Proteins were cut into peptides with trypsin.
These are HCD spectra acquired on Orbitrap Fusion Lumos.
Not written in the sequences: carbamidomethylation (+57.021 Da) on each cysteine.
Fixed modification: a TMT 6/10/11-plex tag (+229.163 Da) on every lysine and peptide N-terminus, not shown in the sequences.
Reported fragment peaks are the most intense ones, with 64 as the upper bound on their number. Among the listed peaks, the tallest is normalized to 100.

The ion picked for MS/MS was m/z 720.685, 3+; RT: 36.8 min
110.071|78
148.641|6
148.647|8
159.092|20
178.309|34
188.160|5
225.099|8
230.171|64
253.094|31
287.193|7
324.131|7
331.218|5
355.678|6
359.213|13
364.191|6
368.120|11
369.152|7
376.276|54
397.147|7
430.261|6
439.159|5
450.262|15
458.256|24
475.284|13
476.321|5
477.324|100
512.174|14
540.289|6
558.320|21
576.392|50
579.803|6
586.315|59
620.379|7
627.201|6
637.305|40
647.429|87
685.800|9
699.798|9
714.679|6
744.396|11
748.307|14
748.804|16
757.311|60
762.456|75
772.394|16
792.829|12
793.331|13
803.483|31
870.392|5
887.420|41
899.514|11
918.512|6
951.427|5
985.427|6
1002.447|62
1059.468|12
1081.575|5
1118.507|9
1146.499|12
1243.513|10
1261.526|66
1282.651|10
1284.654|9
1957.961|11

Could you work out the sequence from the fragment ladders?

Taking the precursor at m/z 720.685 with its charge of 3+, we get a neutral mass of 2159.033 Da.

y ladder, read from the C-terminal end, beginning with water plus a proton (19.018):
y1 376.276: +357.258 = K(+229.16)
y2 477.324: +101.048 = T
y3 576.392: +99.068 = V
y4 647.429: +71.037 = A
y5 762.456: +115.027 = D
y6 899.514: +137.058 = H
Difference between MH+ and the last y ion: 1260.53 = residues not identified by this step

b ladder from the N-terminus, baseline proton = 1.007:
b1 287.193: +286.186 = G with the terminal +229.16
b3 458.256: +171.063 = tentatively G + N, order unknown
b4 586.315: +128.059 = Q
b5 772.394: +186.079 = W
b6 887.420: +115.026 = D
b7 1002.447: +115.027 = D
b8 1059.468: +57.021 = G
b9 1146.499: +87.031 = S
b10 1261.526: +115.027 = D

The steps fix G<171.063>QWDDGSDHDAVTK, where a mass stands for residues that they leave open.

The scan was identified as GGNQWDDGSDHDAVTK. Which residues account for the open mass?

GN accounts for the 171.063 gap (calc. 171.064).
Calculated mass 2159.029 Da; observed 2159.033 Da.

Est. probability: 0.99
Ion assignments:
y2: 477.324
y4: 647.429
immonium H: 110.071
y5: 762.456
b10: 1261.526
tag ion: 230.171
b7: 1002.447
b12^2+: 757.311
b4: 586.315
y1: 376.276
y3: 576.392
b6: 887.420
internal DH: 253.094
b3: 458.256
a4: 558.320
immonium W: 159.092
b5: 772.394
b12-NH3^2+: 748.804
y6^2+: 450.262
b12-H2O^2+: 748.307
b13^2+ isotope: 793.331
b8: 1059.468
b9: 1146.499
b13^2+: 792.829
internal DHD: 368.120
a5: 744.396
y6: 899.514
b10-H2O: 1243.513
b11^2+: 699.798
a9: 1118.507
internal DH-CO: 225.099
internal HDA: 324.131
internal GSDH: 397.147
b1: 287.193
y9^2+: 579.803
precursor-H2O^3+: 714.679
a3: 430.261
b7-NH3: 985.427
b6-NH3: 870.392
internal DHDA: 439.159